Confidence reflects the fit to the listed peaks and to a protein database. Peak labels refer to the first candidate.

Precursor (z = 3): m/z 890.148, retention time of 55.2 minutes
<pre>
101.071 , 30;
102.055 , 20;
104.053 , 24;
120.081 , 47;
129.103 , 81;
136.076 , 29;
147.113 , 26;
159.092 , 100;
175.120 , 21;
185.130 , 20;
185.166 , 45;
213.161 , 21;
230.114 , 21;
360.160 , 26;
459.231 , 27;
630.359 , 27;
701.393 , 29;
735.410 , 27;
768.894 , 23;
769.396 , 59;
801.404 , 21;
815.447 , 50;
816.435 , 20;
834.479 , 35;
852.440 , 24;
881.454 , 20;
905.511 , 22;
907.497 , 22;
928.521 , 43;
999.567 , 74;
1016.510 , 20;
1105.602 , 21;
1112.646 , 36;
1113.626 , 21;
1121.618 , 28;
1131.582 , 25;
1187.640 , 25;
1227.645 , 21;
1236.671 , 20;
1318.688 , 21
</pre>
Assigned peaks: 175.12 = y1, 630.36 = y6, 701.39 = y7, 815.45 = y8, 928.52 = y9, 999.57 = y10, 1112.65 = y11, 1105.60 = y21^2, 360.16 = b3, 459.23 = b4, 101.07 = Q immonium, 102.06 = E immonium, 104.05 = M immonium
Best match: IMDVINDIADQTNLLALNAAIEAAR
Confidence: good, 90%
PTMs: none
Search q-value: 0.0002
Stretches of unproven order: I1-D3, I5-L14, A20-A24

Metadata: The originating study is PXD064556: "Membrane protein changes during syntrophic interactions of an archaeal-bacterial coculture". Species in the dataset: Nitratidesulfovibrio vulgaris str. Hildenborough and Methanococcus maripaludis S2. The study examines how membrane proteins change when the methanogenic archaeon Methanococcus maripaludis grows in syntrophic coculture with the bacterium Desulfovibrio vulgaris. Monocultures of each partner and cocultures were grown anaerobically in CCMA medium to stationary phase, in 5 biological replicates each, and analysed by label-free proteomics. Sample details: material: whole cells; medium: CCMA medium, anaerobic, 37 °C; time: stationary phase. Digestion protease: trypsin. Instrument used: Orbitrap Exploris 480. Fragmentation used: HCD.